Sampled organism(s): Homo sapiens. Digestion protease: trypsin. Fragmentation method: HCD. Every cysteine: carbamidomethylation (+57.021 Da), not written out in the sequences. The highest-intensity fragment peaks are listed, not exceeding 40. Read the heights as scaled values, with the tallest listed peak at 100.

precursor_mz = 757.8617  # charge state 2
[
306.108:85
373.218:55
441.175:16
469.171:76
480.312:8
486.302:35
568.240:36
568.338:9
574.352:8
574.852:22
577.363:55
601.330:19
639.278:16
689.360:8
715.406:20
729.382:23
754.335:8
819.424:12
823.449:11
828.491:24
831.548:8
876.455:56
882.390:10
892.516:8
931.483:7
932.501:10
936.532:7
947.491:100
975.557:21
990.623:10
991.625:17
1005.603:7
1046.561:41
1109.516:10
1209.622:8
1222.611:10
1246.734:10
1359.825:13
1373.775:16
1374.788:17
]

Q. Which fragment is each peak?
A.
* 306.108 = b2
* 373.218 = y3
* 441.175 = a3
* 469.171 = b3
* 486.302 = y4
* 568.240 = b4
* 601.330 = y5
* 639.278 = b5
* 729.382 = y6
* 876.455 = y7
* 947.491 = y8
* 1046.561 = y9
* 1209.622 = y10

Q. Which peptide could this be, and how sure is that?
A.
  [Carbamyl]-DFYVAFQDLPTR [99%]

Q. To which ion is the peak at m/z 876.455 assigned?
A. The peak at m/z 876.455 is y7: the last 7 residues (FQDLPTR), charge 1+.

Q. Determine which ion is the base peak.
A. The annotation at m/z 947.491 is y8, which stands for the last 8 residues (AFQDLPTR), charge 1+.

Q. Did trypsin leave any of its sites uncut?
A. No.

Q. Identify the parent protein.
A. DNA replication licensing factor MCM6 (MCM6, Q14566), residues 109 to 120.